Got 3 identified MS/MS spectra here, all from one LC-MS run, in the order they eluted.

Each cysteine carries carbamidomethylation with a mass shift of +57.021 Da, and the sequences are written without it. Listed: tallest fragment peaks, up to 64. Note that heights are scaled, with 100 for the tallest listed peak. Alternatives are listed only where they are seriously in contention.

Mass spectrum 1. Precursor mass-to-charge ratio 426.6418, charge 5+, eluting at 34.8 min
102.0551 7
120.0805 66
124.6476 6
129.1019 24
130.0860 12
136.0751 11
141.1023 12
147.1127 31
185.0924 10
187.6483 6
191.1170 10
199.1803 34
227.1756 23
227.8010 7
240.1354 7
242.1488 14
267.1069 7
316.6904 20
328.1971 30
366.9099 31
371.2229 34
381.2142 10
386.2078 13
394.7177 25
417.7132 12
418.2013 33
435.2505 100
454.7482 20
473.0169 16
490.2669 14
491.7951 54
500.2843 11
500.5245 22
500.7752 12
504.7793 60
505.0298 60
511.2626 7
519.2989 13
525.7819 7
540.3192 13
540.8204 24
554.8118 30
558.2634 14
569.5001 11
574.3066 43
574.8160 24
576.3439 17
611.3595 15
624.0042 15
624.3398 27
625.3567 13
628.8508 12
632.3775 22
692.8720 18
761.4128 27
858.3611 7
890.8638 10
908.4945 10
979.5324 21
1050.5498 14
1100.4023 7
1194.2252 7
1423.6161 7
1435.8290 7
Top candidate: IQLLRRSDPAAFESRLEK (very likely, 90%)
Chemical formula: C93H157N29O28 | Backbone bonds with an ion: 8 of 17 | Precursor neutral mass: 2128.173 Da
Marked peaks: F immonium 120.0805, b8++ 491.7951, y10++ 574.3066, y3-H2O+ 371.2229, y1+ 147.1127, b8+++ 328.1971, y6+ 761.4128, y1-H2O+ 129.1019, y5+ 632.3775, y8+ 979.5324, y7++ 454.7482, y5++ 316.6904, b11++ 611.3595, b2+ 242.1488, y8++ 490.2669, y9+ 1050.5498, b9++ 540.3192, y1-NH3+ 130.0860, y6++ 381.2142, y7+ 908.4945, int. PAA 240.1354, E immonium 102.0551, y9++ 525.7819

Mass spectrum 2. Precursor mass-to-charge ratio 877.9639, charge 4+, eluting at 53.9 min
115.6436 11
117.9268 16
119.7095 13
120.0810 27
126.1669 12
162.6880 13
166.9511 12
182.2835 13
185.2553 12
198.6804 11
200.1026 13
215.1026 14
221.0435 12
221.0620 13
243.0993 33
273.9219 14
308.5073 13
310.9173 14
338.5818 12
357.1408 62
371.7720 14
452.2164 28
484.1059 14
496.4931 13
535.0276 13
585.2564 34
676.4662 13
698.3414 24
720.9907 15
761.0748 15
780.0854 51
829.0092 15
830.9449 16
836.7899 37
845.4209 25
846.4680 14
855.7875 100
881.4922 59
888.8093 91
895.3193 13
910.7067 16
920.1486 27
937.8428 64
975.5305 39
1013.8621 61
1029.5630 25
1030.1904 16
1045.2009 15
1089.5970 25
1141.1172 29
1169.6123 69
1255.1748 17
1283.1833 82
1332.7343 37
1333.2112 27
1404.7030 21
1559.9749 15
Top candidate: (ac)-EAGGIDLFVGGIGPDGHIAFNEPGSSLVSRTRLK (very likely, 90%)
Chemical formula: C155H246N44O49 | Backbone bonds with an ion: 11 of 33 | Precursor neutral mass: 3507.826 Da
Marked peaks: y25+++ 855.7875, y26+++ 888.8093, y25++ 1283.1833, y22++ 1169.6123, y27+++ 937.8428, b4+ 357.1408, y29+++ 1013.8621, y16++ 881.4922, y22+++ 780.0854, y28+++ 975.5305, y26++ 1332.7343, y24+++ 836.7899, b6+ 585.2564, b2+ 243.0993, y21++ 1141.1172, b5-H2O+ 452.2164, F immonium 120.0810, y32+++ 1089.5970, b8+ 845.4209, b7+ 698.3414, y21+++ 761.0748, a2+ 215.1026

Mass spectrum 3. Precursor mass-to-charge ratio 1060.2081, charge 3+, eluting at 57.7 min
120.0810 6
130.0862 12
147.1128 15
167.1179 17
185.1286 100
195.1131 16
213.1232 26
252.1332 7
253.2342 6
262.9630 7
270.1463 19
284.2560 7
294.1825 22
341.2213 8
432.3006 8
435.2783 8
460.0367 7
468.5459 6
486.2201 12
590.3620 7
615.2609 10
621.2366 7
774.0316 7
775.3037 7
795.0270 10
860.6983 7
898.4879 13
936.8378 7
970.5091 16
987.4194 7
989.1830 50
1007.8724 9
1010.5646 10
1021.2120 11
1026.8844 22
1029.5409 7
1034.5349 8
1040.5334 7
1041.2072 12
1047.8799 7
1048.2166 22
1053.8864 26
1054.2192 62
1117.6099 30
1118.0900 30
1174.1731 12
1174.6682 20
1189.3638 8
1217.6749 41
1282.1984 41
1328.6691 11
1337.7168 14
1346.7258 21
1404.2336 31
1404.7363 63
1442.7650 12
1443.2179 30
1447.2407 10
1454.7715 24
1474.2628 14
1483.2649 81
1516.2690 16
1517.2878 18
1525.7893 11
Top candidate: (carb)-GLGTDEESILTLLTSRSNAQRQEISAAFK (very likely, 90%)
Chemical formula: C134H224N40O49 | Backbone bonds with an ion: 12 of 28 | Precursor neutral mass: 3177.602 Da
Marked peaks: y27++ 1483.2649, y25++ 13C 1404.7363, precursor-H2O+++ 1054.2192, y27+++ 989.1830, y23++ 1282.1984, y22++ 1217.6749, y25++ 1404.2336, b27++ 1443.2179, y20++ 1117.6099, y26++ 1454.7715, y2+ 294.1825, y24++ 1346.7258, y21++ 13C 1174.6682, y1+ 147.1128, y27-H2O++ 1474.2628, y24-H2O++ 1337.7168, y1-NH3+ 130.0862, y21++ 1174.1731, b24++ 1328.6691, y18++ 1010.5646, F immonium 120.0810

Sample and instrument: Species: Homo sapiens. The peptides come from proteins digested with trypsin. Precursors were fragmented using HCD.